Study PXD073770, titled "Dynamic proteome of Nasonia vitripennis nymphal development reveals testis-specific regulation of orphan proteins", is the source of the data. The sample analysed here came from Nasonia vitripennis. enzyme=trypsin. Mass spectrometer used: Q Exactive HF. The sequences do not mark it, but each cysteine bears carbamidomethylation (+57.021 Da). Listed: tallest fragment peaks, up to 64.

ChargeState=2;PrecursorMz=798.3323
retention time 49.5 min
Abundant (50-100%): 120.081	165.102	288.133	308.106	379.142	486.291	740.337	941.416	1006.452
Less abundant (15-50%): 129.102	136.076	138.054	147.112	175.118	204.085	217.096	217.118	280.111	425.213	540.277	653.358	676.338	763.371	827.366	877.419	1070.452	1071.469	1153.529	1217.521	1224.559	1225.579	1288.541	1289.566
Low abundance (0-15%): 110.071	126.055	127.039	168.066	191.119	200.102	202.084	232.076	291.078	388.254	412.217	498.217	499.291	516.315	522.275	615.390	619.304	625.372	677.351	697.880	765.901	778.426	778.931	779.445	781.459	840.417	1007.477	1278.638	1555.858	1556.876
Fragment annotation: 379.142 b3, 308.106 b2, 120.081 imm(F), 740.337 y6, 941.416 y8, 1006.452 y9-CH4SO, 1070.452 y9, 1224.559 y11-CH4SO, 827.366 y7, 1217.521 y10, 676.338 y6-CH4SO, 136.076 imm(Y), 1153.529 y10-CH4SO, 175.118 y1, 763.371 y7-CH4SO, 425.213 y3, 280.111 a2
Candidate: FCAFENSPAM[Oxidation]YSR
Confidence in the match: secure
Not ruled out: none
Elemental formula: C69H98N18O22S2; Monoisotopic mass: 1594.6544 Da; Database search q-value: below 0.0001; Residues the ladder does not order: F1-C2, P8-M10, Y11-S12